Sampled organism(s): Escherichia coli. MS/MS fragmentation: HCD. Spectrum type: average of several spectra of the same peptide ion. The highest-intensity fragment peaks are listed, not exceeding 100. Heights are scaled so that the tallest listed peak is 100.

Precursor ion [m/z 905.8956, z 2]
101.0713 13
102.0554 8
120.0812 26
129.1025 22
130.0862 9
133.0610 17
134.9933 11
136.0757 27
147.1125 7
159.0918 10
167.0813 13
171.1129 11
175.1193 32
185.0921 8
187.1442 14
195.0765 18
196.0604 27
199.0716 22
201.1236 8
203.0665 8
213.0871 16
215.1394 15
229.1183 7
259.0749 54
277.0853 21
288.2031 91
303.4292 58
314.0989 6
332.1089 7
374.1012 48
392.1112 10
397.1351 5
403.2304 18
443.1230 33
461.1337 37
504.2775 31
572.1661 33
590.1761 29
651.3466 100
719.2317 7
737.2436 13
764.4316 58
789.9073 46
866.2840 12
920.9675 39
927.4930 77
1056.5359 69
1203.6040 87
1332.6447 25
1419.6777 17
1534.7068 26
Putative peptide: EM(ox)DSEFEYLFTDLR (prob. 99%)
Monoisotopic mass: 1809.7767 Da
Matched intensity: 69%
Bond coverage: 12 of 13
Taxon: Escherichia coli
Ions assigned: 175.1193: y1 | 288.2031: y2 | 403.2304: y3 | 504.2775: y4 | 651.3466: y5 | 764.4316: y6 | 927.4930: y7 | 1056.5359: y8 | 1203.6040: y9 | 1332.6447: y10 | 1419.6777: y11 | 1534.7068: y12 | 277.0853: b2 | 392.1112: b3 | 213.0871: b2-CH4SO | 259.0749: b2-H2O | 374.1012: b3-H2O | 461.1337: b4-H2O | 590.1761: b5-H2O | 737.2436: b6-H2O | 866.2840: b7-H2O | 102.0554: a1 | 201.1236: int(DL-CO) | 203.0665: int(DS) | 229.1183: int(DL) | 314.0989: int(DSE-H2O) | 332.1089: int(DSE) | 120.0812: Imm-F | 136.0757: Imm-Y